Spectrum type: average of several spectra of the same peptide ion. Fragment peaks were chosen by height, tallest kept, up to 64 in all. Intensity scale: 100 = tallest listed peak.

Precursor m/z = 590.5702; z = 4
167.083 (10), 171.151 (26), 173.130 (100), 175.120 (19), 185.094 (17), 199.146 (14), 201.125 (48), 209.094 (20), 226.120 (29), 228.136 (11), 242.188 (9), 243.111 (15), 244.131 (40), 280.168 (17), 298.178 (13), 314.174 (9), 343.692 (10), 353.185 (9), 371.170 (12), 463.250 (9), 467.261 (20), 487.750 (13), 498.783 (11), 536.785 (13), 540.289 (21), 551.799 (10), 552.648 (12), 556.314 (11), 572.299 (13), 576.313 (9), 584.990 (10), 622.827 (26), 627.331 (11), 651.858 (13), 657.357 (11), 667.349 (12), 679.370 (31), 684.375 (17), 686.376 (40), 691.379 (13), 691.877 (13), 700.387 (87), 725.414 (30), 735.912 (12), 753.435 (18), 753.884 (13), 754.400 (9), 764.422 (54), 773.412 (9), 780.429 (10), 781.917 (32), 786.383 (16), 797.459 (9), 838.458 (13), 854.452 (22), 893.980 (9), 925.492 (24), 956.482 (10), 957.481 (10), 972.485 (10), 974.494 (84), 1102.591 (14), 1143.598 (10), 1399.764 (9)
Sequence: SLLNQQIYPSIKPGYHMNKK (90%)
Elemental formula: C107H171N29O29S
Share of listed intensity explained: 51%
Cleavages seen: 9 of 19
Species: Escherichia coli
Fragment annotation:
ion	m/z
int(PS-H2O)	167.08
a2	173.13
int(PS)	185.09
b2	201.13
int(LN)	228.14
int(IK)	242.19
int(NQ)	243.11
int(PSI-H2O)	280.17
int(PSI)	298.18
int(NQQ)	371.17
y12³⁺	467.26
y8²⁺	487.75
y9²⁺	551.80
b5	556.31
y11²⁺	651.86
y5	657.36
b6-NH3	667.35
b6	684.38
y12-H2O²⁺	691.38
y12-NH3²⁺	691.88
y12²⁺	700.39
b7-NH3	780.43
y13²⁺	781.92
b7	797.46
y14²⁺	838.46
y15-NH3²⁺	893.98
y8	974.49
y9	1102.59
y12	1399.76

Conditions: Source species: Escherichia coli. Fragmentation | HCD.